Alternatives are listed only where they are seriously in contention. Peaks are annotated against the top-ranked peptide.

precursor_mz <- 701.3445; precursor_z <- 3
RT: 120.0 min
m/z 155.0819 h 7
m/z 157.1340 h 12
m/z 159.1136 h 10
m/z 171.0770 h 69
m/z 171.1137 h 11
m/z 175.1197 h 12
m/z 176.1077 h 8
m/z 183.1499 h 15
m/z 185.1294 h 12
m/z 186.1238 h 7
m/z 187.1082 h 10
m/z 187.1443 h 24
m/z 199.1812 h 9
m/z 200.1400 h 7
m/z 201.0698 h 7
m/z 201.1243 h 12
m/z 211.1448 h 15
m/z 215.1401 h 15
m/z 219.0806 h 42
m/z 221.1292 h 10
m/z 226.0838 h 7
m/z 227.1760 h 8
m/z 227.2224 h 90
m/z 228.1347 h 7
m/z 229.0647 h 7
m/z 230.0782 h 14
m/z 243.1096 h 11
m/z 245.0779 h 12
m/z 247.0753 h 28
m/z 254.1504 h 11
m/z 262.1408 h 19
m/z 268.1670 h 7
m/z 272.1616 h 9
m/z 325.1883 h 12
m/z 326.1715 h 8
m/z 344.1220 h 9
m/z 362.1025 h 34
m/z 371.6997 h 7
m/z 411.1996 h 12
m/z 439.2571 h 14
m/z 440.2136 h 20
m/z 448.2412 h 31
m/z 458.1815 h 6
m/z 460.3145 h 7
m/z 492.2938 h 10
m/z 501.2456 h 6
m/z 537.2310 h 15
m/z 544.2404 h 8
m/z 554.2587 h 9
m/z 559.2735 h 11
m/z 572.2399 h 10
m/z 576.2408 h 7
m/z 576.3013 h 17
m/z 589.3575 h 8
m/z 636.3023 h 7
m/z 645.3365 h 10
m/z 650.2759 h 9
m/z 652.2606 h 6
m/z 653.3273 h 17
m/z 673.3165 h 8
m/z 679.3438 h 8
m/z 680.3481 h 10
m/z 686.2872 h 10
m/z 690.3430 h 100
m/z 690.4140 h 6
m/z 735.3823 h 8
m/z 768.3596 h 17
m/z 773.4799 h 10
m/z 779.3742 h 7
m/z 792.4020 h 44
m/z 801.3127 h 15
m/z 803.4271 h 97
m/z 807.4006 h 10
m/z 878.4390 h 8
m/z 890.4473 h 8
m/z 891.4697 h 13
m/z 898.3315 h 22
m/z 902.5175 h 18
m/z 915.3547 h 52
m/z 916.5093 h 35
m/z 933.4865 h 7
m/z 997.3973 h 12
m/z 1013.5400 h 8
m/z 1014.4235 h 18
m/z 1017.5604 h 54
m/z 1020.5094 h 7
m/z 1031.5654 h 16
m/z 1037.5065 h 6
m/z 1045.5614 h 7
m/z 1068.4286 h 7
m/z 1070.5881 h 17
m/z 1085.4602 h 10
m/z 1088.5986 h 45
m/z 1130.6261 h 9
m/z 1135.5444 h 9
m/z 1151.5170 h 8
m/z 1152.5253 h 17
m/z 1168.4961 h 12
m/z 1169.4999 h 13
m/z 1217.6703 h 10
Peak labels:
mz,ion
262.1408,y2
448.2412,y4
576.3013,y5
690.3430,y6
803.4271,y7
916.5093,y8
1017.5604,y9
1088.5986,y10
247.0753,b2
362.1025,b3
572.2399,b5
686.2872,b6
801.3127,b7
915.3547,b8
1014.4235,b9
1085.4602,b10
559.2735,y5-NH3
673.3165,y6-NH3
1070.5881,y10-H2O
229.0647,b2-H2O
898.3315,b8-NH3
997.3973,b9-NH3
1068.4286,b10-NH3
1168.4961,b11-H2O
219.0806,a2
159.1136,SV-CO internal
171.1137,VA internal
183.1499,PL-CO internal
187.1082,SV internal
187.1443,TL-CO internal
199.1812,LL-CO internal
200.1400,LN-CO internal
211.1448,PL internal
215.1401,TL internal
227.1760,LL internal
228.1347,LN internal
230.0782,ND internal
243.1096,NQ internal
254.1504,VAT-H2O internal
272.1616,VAT internal
325.1883,PLN internal
326.1715,DPL internal
344.1220,NDN internal
440.2136,DPLN internal
554.2587,PLNDN internal
653.3273,PLNDNV internal
1169.4999,b11-H2O+i
Leading candidate: N[Deamidated]MDPLNDNVATLLNQSVDK [high, 98%]
PTMs: deamidation on N1
Calculated monoisotopic mass: 2100.9997 Da
Mass error: +5.7 ppm
Share of listed intensity explained: 59%
Backbone bonds with an ion: 14 of 18
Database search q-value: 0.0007
Protein: Myosin-9a isoform X1 (myh9a, A0A8M2BD16)
Residues: 593-611
Organism: Danio rerio
Precursor neutral mass: 2101.012 Da

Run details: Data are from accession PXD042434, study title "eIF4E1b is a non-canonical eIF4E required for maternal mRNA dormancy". The sample was sourced from Danio rerio. The digest was prepared with trypsin. Tandem mass spectra were obtained by HCD.